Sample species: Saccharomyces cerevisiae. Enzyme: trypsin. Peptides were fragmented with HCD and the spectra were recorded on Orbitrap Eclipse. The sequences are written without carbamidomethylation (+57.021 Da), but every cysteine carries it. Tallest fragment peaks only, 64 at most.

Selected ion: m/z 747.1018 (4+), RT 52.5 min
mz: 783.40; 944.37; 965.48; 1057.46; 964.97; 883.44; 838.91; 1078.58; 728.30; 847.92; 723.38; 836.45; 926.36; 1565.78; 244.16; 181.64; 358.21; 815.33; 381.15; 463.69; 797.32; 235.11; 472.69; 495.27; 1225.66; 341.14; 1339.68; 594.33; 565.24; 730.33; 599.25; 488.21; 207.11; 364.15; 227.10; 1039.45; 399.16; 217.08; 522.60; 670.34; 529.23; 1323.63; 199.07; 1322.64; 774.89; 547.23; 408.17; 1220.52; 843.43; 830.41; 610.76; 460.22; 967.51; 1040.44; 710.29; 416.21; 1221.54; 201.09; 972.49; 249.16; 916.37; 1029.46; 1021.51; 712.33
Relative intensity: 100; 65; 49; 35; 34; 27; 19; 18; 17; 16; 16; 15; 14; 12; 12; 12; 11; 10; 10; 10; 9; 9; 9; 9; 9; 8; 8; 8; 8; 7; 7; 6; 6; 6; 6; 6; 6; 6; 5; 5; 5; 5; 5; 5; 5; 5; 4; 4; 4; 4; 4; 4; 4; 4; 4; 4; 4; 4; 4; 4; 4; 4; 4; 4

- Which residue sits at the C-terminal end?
  Lysine (K).

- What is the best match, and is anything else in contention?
  1. GHGEPSYSEIYAEPENFLEIEVHNPK (prob. 0.98)

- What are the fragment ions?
  199.07  internal SE-H2O
201.09  internal AE
207.11  internal YA-CO
217.08  internal SE
227.10  internal EP
235.11  internal YA
244.16  y2
341.14  internal PEN
358.21  y3
364.15  internal YAE
381.15  b4
399.16  b8-H2O^2
408.17  b8^2
463.69  b9-H2O^2
472.69  b9^2
488.21  internal PENF
495.27  y4
522.60  y13^3
529.23  b10^2
547.23  b6-H2O
565.24  b6
594.33  y5
610.76  b11^2
670.34  y11^2
710.29  b7-H2O
723.38  y6
728.30  b7
730.33  internal PENFLE
774.89  y13-NH3^2
783.40  y13^2
797.32  b8-H2O
815.33  b8
836.45  y7
838.91  y14-H2O^2
847.92  y14^2
883.44  y15^2
916.37  a9
926.36  b9-H2O
944.37  b9
964.97  y16^2
1021.51  y17^2
1029.46  a10
1039.45  b10-H2O
1057.46  b10
1078.58  y9
1220.52  b11
1225.66  y10
1339.68  y11
1565.78  y13

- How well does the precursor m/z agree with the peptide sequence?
  The m/z should be 747.1030 in theory, so the error is -1.6 ppm.

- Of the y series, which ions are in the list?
  y2, y3, y4, y5, y6, y7, y9, y10, y11, y13, y14, y15, y16 and y17.

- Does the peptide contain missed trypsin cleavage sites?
  Missed sites: 0.